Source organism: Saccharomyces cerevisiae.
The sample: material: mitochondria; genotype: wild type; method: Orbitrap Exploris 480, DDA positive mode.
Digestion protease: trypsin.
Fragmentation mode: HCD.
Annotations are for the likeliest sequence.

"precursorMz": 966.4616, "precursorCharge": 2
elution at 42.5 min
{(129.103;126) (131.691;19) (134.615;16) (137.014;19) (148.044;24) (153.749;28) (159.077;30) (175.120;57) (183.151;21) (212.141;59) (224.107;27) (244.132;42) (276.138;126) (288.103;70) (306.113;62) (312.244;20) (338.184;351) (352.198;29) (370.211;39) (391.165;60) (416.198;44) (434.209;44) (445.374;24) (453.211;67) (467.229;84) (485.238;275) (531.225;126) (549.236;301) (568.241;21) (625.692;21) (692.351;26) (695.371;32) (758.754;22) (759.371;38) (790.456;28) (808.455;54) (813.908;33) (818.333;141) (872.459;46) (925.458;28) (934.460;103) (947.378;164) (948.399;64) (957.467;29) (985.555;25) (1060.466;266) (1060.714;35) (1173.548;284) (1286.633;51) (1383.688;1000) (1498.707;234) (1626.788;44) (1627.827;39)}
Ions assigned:
y1 +R	175.120
y2 +Y	338.184
y3 +D	453.211
y4 +D	568.241
y6 +SY	818.333
y7 +E	947.378
y8 +I	1060.466
y9 +I	1173.548
y10 +I	1286.633
y11 +P	1383.688
y11 2+	692.351
y12 +D	1498.707
y13 2+ +K	813.908
b2 +GT	159.077
b3 +M[Oxidation]	306.113
b4 +K	434.209
b5 +D	549.236
b7 +PI	759.371
b8 +I	872.459
b3-H2O	288.103
b4-CH4SO	370.211
b4-H2O	416.198
b5-CH4SO	485.238
b5-H2O	531.225
b7-CH4SO	695.371
b8-CH4SO	808.455
precursor-CH4SO 2+	934.460
int KD	244.132
int M[Oxidation]K	276.138
int M[Oxidation]KD	391.165
What it could be: {"GTM[Oxidation]KDPIIIESYDDYR": "99%"}
Elemental formula: C84H130N20O30S | Monoisotopic mass: 1930.8982 Da | Precursor error: +5.4 ppm | Matched intensity: 83% | Bonds covered: 13 of 15 | Protein: Cytochrome c oxidase subunit 4, mitochondrial (COX4, P04037) | Location: 92-107 | Measured neutral mass: 1930.909 Da